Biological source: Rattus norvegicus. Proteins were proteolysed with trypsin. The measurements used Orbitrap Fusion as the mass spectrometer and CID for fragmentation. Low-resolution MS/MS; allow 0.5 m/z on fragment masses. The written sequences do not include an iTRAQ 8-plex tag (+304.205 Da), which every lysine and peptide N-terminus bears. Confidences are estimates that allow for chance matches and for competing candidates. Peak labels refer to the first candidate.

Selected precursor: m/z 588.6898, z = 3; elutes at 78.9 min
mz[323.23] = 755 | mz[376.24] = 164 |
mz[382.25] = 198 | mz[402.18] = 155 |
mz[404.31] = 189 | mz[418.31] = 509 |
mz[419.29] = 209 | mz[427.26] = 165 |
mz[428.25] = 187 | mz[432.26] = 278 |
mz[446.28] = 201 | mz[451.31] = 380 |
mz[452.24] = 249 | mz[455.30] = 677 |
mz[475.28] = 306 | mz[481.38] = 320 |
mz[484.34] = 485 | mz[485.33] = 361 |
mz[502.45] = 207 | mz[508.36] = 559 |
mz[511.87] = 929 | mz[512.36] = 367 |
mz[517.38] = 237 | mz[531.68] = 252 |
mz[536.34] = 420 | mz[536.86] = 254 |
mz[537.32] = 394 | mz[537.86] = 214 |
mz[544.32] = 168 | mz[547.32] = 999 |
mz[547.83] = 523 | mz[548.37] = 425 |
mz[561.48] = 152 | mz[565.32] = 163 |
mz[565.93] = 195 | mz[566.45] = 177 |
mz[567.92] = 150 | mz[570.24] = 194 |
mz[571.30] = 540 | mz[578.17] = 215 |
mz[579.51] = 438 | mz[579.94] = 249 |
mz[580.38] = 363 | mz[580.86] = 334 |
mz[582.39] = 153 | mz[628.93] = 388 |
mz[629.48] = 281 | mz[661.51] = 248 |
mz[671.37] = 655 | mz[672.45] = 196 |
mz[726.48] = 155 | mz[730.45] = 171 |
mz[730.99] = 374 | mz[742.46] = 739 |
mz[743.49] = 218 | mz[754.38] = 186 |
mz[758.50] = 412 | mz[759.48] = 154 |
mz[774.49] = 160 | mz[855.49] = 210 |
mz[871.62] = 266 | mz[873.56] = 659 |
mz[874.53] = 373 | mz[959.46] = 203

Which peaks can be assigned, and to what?
451.31,y1 +K
508.36,y2 +G
671.37,y3 +Y
742.46,y4 +A
855.49,y5 +L
428.25,y5(2+)
376.24,b1 +A
475.28,b2 +V
455.30,b6(2+)
511.87,b7(2+) +L
547.32,b8(2+) +A
628.93,b9(2+) +Y
672.45,y3 M+1
743.49,y4 M+1

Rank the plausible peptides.
AVIPSHLAYGK - firm

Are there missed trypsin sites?
No site was missed.

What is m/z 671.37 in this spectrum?
You are looking at y3 at m/z 671.37, which corresponds to the last 3 residues (YGK), charge 1+.

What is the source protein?
peptidylprolyl isomerase (Fkbp11, A6KCA2), residues 111 to 121.